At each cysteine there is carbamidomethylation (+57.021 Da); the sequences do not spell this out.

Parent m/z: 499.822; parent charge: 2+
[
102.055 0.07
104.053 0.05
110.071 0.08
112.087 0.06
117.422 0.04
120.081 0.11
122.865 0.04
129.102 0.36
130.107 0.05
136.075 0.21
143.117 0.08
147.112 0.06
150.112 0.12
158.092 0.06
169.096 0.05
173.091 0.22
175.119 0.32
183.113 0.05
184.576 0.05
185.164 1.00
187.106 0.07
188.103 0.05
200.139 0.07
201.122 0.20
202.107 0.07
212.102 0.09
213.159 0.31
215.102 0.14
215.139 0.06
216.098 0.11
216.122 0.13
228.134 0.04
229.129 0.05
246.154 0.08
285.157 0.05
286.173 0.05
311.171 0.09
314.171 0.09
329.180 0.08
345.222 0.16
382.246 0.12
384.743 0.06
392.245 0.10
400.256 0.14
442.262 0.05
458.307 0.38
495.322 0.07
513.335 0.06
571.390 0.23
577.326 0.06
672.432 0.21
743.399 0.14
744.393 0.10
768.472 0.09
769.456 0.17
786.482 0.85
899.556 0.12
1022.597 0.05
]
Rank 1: VLNTLLVAR - firm
Modifications: none; Chemical formula: C45H83N13O12; Theoretical neutral mass: 997.6284 Da; Explained intensity: 58%; Backbone bonds with an ion: 8 of 8; Neutral mass: 997.629 Da; Residues the ladder does not order: none
Peak annotations:
imm. R-17: 112.087
y1-17: 158.092
y1: 175.119
a2: 185.164
int NT-28: 188.103
int LN-28: 200.139
b2: 213.159
int TL: 215.139
int NT: 216.098
int LN: 228.134
y2-17: 229.129
y2: 246.154
int LNT-18: 311.171
int LNT: 329.180
y3: 345.222
y7-18(2+): 384.743
int LNTL: 442.262
y4: 458.307
y5: 571.390
y6: 672.432
y7-18: 768.472
y7-17: 769.456
y7: 786.482
y8: 899.556

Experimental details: Enzymatic digestion was performed using trypsin. Fragment spectra were generated by HCD and measured on Q Exactive.